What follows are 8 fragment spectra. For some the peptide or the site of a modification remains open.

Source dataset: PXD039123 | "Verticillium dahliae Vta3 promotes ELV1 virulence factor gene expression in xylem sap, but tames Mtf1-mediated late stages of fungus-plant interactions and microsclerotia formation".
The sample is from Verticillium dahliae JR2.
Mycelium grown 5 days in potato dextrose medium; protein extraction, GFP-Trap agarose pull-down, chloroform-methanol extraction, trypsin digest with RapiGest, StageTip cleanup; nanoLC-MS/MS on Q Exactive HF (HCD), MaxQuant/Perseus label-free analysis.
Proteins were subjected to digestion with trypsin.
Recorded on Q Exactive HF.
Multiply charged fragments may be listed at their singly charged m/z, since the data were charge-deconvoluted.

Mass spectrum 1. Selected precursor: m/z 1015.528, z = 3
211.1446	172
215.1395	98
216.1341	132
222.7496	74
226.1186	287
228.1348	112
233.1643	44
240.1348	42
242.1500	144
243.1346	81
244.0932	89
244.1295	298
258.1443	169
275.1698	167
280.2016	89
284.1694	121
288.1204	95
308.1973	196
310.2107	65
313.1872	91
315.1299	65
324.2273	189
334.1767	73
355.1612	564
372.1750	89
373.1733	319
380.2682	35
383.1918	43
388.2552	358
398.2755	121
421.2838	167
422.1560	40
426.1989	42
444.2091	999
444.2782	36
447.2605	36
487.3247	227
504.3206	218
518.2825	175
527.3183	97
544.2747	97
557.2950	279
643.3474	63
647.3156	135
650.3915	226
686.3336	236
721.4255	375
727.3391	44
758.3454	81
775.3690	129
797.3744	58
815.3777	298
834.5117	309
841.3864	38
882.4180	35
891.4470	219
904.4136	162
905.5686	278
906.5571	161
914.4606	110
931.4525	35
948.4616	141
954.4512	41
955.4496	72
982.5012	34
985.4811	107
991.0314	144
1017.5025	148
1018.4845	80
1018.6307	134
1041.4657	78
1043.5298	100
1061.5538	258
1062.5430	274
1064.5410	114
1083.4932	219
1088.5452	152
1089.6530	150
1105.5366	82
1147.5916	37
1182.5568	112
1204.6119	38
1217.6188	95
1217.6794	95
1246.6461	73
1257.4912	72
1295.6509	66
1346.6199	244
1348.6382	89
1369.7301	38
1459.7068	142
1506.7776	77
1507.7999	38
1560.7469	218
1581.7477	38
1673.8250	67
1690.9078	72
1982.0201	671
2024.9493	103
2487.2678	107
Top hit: AVKVEYEELPPILTIEEAIEQESFHK at M+3 (almost certain)
Modified residues: none
Chemical formula: C139H217N31O45
Theoretical neutral mass: 3040.5645 Da
What each peak is: y2 = 284.1694 | b4-H2O = 380.2682 | b4 = 398.2755 | b5 = 527.3183 | y5 = 647.3156 | y6-NH3 = 758.3454 | y6 = 775.3690 | y7 = 904.4136 | b8-NH3 = 931.4525 | b8 = 948.4616 | y17-NH3++ = 982.5012 | y17++ = 991.0314 | y8 = 1017.5025 | b9-H2O = 1043.5298 | b9 = 1061.5538 | y9 = 1088.5452 | y11 = 1346.6199 | y12 = 1459.7068 | y13 = 1560.7469 | y14 = 1673.8250

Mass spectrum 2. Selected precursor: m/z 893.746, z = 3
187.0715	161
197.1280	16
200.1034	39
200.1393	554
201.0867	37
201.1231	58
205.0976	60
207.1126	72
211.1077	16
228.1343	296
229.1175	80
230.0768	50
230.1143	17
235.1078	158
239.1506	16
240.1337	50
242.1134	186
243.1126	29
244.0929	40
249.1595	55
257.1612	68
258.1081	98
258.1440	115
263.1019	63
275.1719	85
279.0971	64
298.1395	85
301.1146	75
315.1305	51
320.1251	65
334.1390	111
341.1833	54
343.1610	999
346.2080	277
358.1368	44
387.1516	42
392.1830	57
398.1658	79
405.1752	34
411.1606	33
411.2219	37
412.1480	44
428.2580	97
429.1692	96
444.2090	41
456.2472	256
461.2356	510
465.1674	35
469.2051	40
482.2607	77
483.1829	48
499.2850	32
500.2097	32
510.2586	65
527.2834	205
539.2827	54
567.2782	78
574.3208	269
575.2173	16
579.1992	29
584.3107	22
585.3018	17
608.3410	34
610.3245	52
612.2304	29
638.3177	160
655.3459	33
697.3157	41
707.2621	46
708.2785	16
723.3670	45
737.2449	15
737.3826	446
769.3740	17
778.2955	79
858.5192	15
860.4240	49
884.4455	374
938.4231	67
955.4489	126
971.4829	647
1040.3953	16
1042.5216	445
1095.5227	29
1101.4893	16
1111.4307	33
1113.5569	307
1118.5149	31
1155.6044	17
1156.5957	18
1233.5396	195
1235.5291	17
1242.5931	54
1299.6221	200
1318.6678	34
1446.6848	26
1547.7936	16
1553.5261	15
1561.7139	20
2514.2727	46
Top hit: [Carbamidomethyl]-GLDIAGANDAYDFGEAASFYIDAQK (more likely than not)
What each peak is: internal-DA = 187.0715 | internal-AQ = 200.1034 | a2 = 200.1393 | internal-EA = 201.0867 | internal-LD-CO = 201.1231 | internal-FG = 205.0976 | internal-AY-CO = 207.1126 | b2 = 228.1343 | internal-LD = 229.1175 | internal-ND = 230.0768 | internal-AAS = 230.1143 | internal-AY = 235.1078 | y2-H2O = 257.1612 | internal-GEA = 258.1081 | y2-NH3 = 258.1440 | internal-DF = 263.1019 | y2 = 275.1719 | internal-YD = 279.0971 | internal-AND = 301.1146 | internal-DAQ = 315.1305 | internal-DFG = 320.1251 | internal-FGE = 334.1390 | b3 = 343.1610 | y3 = 346.2080 | internal-GAND = 358.1368 | internal-YID = 392.1830 | internal-FGEA = 405.1752 | y4-NH3 = 444.2090 | b4 = 456.2472 | y4 = 461.2356 | internal-ASFY = 469.2051 | a5 = 499.2850 | b5 = 527.2834 | y5 = 574.3208 | b6 = 584.3107 | b7 = 655.3459 | y6 = 737.3826 | y7 = 884.4455 | b10-NH3 = 938.4231 | b10 = 955.4489 | y8 = 971.4829 | y9 = 1042.5216 | b11-NH3 = 1101.4893 | y10 = 1113.5569 | b11 = 1118.5149 | b12 = 1233.5396 | y11 = 1242.5931 | y12 = 1299.6221 | y13 = 1446.6848 | y14 = 1561.7139

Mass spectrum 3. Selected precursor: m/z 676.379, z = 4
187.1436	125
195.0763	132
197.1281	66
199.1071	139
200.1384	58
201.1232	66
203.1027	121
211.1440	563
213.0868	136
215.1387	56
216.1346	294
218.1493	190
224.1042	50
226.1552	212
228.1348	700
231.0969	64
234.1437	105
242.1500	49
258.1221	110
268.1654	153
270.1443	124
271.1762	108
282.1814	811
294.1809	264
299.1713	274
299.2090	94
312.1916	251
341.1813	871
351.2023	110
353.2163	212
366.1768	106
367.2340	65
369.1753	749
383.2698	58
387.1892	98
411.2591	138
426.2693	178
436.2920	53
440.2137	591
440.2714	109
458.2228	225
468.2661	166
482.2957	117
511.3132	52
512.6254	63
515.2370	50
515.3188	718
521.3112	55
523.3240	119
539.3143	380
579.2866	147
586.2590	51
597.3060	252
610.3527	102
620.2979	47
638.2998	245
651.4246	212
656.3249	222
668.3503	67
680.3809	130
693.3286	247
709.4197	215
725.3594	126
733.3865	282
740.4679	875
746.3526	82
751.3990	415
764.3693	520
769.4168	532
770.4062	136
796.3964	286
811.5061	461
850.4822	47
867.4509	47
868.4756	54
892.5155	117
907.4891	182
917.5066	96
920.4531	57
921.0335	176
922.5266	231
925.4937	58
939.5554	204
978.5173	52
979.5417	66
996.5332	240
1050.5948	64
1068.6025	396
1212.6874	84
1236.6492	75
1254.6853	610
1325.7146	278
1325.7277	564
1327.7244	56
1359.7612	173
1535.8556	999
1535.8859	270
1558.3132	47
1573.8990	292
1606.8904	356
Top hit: ETGVAPTLVGAVAPIAWEQAPKPISKA at M+1 (almost certain)
Modified residues: none
Chemical formula: C124H201N31O36
Theoretical neutral mass: 2700.4851 Da
Taxon: Verticillium dahliae
What each peak is: internal-PT = 199.1071 | y2-H2O = 200.1384 | y2-NH3 = 201.1232 | a2 = 203.1027 | internal-PI = 211.1440 | b2-H2O = 213.0868 | y6+++ = 215.1387 | internal-SK = 216.1346 | y2 = 218.1493 | internal-PK = 226.1552 | internal-GVA = 228.1348 | b2 = 231.0969 | internal-AVA = 242.1500 | internal-AW = 258.1221 | internal-VAP = 268.1654 | internal-APT = 270.1443 | y8+++ = 271.1762 | internal-API = 282.1814 | internal-PTL-H2O = 294.1809 | internal-GAVA = 299.1713 | internal-PTL = 312.1916 | internal-APIA = 353.2163 | b4-H2O = 369.1753 | b4 = 387.1892 | internal-PTLV = 411.2591 | internal-KPIS = 426.2693 | internal-PKPI = 436.2920 | b5-H2O = 440.2137 | b5 = 458.2228 | y14+++ = 512.6254 | y5 = 515.3188 | internal-PKPIS = 523.3240 | internal-PTLVGA = 539.3143 | internal-PIAWE = 597.3060 | b7 = 656.3249 | internal-PIAWEQ = 725.3594 | y7 = 740.4679 | b8-H2O = 751.3990 | b8 = 769.4168 | y8 = 811.5061 | b9-H2O = 850.4822 | b9 = 868.4756 | b10-H2O = 907.4891 | y18++ = 917.5066 | y9-NH3 = 922.5266 | b10 = 925.4937 | y9 = 939.5554 | b11-H2O = 978.5173 | b11 = 996.5332 | y10-H2O = 1050.5948 | y10 = 1068.6025 | y11-H2O = 1236.6492 | y11 = 1254.6853 | y12 = 1325.7277 | y14 = 1535.8556 | y15 = 1606.8904

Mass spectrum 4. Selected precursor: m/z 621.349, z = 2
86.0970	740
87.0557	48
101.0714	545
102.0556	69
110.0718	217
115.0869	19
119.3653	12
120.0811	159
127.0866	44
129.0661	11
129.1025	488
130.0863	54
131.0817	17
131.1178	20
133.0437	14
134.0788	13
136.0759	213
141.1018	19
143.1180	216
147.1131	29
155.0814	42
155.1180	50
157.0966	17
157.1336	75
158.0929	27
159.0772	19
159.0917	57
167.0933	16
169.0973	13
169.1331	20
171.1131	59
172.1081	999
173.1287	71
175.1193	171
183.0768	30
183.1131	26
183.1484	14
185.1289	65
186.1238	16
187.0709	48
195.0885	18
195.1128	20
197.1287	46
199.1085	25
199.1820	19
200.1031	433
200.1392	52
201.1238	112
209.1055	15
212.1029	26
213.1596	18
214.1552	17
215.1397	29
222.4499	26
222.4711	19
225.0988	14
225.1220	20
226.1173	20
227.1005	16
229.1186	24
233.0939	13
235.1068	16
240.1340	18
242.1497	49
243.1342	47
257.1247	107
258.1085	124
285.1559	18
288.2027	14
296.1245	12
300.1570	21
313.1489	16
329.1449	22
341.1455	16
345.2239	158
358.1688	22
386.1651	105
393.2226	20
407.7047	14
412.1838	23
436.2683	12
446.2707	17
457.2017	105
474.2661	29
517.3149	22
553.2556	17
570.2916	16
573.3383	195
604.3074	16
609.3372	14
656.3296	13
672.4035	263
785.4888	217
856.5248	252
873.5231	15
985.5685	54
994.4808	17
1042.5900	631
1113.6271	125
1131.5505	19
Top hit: [Carbamidomethyl]-AAGEALVVEGLR (more likely than not)
What each peak is: L/I immonium = 86.0970 | a1 = 101.0714 | E immonium = 102.0556 | b1 = 129.0661 | internal-GL-CO = 143.1180 | internal-AL-CO = 157.1336 | y1-NH3 = 158.0929 | internal-GE-CO = 159.0772 | internal-GL = 171.1131 | a2 = 172.1081 | y1 = 175.1193 | internal-AL = 185.1289 | internal-GE = 187.0709 | b2 = 200.1031 | internal-VE-CO = 201.1238 | internal-LV = 213.1596 | internal-VE = 229.1186 | b3 = 257.1247 | internal-AGE = 258.1085 | y2 = 288.2027 | internal-EGL = 300.1570 | internal-AGEA = 329.1449 | y3 = 345.2239 | b4 = 386.1651 | b5 = 457.2017 | y4 = 474.2661 | b6 = 570.2916 | y5 = 573.3383 | y6 = 672.4035 | y7 = 785.4888 | y8 = 856.5248 | y9 = 985.5685 | y10 = 1042.5900 | y11 = 1113.6271

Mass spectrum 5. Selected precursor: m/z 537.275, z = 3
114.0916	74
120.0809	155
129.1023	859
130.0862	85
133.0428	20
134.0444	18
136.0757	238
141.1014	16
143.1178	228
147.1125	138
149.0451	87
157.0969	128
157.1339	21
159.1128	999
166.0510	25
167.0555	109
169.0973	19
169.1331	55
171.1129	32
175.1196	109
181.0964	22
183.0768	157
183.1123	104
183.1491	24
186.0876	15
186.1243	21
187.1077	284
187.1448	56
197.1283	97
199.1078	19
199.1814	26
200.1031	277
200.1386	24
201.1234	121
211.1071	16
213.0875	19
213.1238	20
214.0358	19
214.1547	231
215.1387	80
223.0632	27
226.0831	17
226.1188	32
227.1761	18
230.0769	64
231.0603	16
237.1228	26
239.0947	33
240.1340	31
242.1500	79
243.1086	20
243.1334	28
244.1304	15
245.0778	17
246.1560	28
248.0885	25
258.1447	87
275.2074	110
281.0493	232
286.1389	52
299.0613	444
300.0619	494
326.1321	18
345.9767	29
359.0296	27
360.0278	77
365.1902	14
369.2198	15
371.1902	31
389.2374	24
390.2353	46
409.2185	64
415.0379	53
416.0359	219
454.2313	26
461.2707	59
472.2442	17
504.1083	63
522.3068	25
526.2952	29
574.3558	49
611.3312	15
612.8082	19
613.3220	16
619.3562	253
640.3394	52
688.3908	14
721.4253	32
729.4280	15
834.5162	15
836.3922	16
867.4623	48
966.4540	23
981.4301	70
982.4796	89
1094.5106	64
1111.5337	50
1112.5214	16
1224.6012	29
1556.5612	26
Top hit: SVAQLEDNLNHLEK (almost certain)
Modified residues: none
Chemical formula: C68H112N20O25
Theoretical neutral mass: 1608.8107 Da
Termini: one end was not made by the enzyme
What each peak is: y1-H2O = 129.1023 | y1-NH3 = 130.0862 | y1 = 147.1125 | a2 = 159.1128 | b2-H2O = 169.0973 | b2 = 187.1077 | b3-H2O = 240.1340 | b3 = 258.1447 | internal-LNH = 365.1902 | internal-QLE = 371.1902 | y3 = 389.2374 | y4 = 526.2952 | y10++ = 612.8082 | y5 = 640.3394 | y7 = 867.4623 | y8 = 982.4796 | y9-NH3 = 1094.5106 | y9 = 1111.5337 | y10 = 1224.6012

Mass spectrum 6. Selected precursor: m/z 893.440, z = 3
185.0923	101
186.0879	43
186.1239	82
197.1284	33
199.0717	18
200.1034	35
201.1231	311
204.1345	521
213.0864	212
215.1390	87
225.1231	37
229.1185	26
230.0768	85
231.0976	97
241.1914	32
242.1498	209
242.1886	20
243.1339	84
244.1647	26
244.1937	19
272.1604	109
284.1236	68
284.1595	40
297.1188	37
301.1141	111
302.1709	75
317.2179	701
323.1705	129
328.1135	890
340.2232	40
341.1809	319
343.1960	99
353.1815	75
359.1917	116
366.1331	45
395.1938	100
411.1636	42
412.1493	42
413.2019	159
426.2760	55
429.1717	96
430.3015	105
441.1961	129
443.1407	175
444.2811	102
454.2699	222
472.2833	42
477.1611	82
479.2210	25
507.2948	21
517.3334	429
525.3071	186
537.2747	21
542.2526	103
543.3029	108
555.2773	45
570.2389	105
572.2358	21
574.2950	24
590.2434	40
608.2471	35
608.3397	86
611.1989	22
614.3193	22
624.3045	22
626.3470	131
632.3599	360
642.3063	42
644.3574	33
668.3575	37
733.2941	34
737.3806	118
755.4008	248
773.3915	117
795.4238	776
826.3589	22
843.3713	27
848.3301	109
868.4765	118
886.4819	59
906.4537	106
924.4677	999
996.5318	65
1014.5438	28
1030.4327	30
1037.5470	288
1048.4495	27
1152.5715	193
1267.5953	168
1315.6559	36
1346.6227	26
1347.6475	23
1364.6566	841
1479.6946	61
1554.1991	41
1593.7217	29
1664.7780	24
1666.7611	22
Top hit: not identified

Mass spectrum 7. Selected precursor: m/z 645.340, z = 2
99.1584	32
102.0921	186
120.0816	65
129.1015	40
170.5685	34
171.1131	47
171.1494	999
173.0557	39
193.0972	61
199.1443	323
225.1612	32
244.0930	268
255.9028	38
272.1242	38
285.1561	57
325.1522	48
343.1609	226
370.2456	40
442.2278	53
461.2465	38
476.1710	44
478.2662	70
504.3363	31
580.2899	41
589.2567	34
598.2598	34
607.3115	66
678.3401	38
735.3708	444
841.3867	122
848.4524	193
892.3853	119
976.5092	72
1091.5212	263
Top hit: VVDGAIGAEW[Dioxidation]LK (highly likely)
Modified residues: dioxidation on W10
Chemical formula: C58H92N14O19
Theoretical neutral mass: 1288.6663 Da
Taxon: Verticillium dahliae
What each peak is: y1-H2O = 129.1015 | internal-IG = 171.1131 | a2 = 171.1494 | internal-DG = 173.0557 | b2 = 199.1443 | internal-DGA = 244.0930 | internal-VDG = 272.1242 | internal-VDGA = 343.1609 | b5 = 442.2278 | y3-NH3 = 461.2465 | y3 = 478.2662 | y4 = 607.3115 | y5 = 678.3401 | y6 = 735.3708 | y7 = 848.4524 | y9 = 976.5092 | y10 = 1091.5212

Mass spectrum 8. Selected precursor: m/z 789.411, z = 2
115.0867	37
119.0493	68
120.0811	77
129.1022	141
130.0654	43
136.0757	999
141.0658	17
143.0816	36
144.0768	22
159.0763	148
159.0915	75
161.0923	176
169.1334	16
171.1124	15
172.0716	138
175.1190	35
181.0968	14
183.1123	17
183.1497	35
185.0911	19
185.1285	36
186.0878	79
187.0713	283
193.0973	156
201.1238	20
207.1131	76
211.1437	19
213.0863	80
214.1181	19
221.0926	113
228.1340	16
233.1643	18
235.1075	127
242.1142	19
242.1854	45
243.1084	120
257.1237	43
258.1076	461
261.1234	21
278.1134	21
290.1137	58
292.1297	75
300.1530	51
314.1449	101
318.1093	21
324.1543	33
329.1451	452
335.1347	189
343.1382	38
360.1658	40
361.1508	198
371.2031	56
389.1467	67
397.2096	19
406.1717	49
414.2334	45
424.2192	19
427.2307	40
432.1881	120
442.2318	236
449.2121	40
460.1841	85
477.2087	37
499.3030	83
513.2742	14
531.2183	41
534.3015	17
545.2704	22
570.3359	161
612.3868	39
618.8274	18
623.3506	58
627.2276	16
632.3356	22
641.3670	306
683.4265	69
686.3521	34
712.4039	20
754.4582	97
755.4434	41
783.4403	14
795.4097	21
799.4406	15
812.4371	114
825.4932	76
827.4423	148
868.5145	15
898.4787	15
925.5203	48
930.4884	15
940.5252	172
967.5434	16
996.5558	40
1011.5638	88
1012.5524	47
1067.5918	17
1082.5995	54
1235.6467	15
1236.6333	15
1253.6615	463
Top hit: DAAALKAWLAANGYAA at M+1 (almost certain)
Modified residues: none
Chemical formula: C72H109N19O21
Theoretical neutral mass: 1575.8045 Da
Taxon: Verticillium dahliae
What each peak is: Y immonium = 136.0757 | y2-H2O = 143.0816 | internal-NG-CO = 144.0768 | a2 = 159.0763 | W immonium = 159.0915 | y2 = 161.0923 | internal-NG = 172.0716 | internal-AL = 185.1285 | internal-AN = 186.0878 | b2 = 187.0713 | internal-GY-CO = 193.0973 | internal-YA-CO = 207.1131 | internal-AAA = 214.1181 | internal-GY = 221.0926 | internal-YA = 235.1075 | internal-LK = 242.1854 | internal-ANG = 243.1084 | internal-AAN = 257.1237 | b3 = 258.1076 | internal-GYA = 292.1297 | internal-AANG = 314.1449 | y3 = 324.1543 | b4 = 329.1451 | internal-NGY = 335.1347 | internal-ANGY = 406.1717 | a5 = 414.2334 | b5-H2O = 424.2192 | b5 = 442.2318 | internal-LKAW = 499.3030 | b13-NH3++ = 618.8274 | b7-H2O = 623.3506 | b7 = 641.3670 | a8 = 799.4406 | b8 = 827.4423 | b9 = 940.5252 | b10 = 1011.5638 | b11 = 1082.5995 | b13-H2O = 1235.6467 | b13-NH3 = 1236.6333 | b13 = 1253.6615